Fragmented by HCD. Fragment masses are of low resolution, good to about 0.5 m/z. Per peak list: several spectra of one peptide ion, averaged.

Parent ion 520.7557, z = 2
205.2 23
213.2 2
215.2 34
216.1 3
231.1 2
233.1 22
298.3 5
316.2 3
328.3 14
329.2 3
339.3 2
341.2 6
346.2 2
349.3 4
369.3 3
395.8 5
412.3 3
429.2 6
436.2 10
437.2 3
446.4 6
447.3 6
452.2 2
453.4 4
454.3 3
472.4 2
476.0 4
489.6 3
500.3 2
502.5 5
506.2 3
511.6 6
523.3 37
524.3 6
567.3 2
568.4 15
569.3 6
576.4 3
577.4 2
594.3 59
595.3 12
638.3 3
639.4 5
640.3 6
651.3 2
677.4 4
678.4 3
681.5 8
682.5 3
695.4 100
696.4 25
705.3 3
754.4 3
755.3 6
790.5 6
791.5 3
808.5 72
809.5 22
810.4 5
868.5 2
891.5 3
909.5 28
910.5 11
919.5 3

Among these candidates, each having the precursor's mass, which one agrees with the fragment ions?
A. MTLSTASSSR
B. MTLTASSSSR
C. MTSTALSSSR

Answer: B
In terms of matched b and y ions, the counts are 7 for A, 10 for B and 5 for C.

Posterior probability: 0.99
Assigned peaks: y3 (349.3), y4 (436.2), y5 (523.3), y6 (594.3), y7 (695.4), y8 (808.5), y9 (909.5), b2 (233.1), b3 (346.2), y5-NH3 (506.2), y6-H2O (576.4), y7-H2O (677.4), y8-H2O (790.5), y9-H2O (891.5), b2-H2O (215.2), b3-H2O (328.3), b4-H2O (429.2), b5-H2O (500.3), a2 (205.2), y4 iso1 (437.2), y5 iso1 (524.3), y6 iso1 (595.3), y7 iso1 (696.4), y8 iso1 (809.5), y9 iso1 (910.5)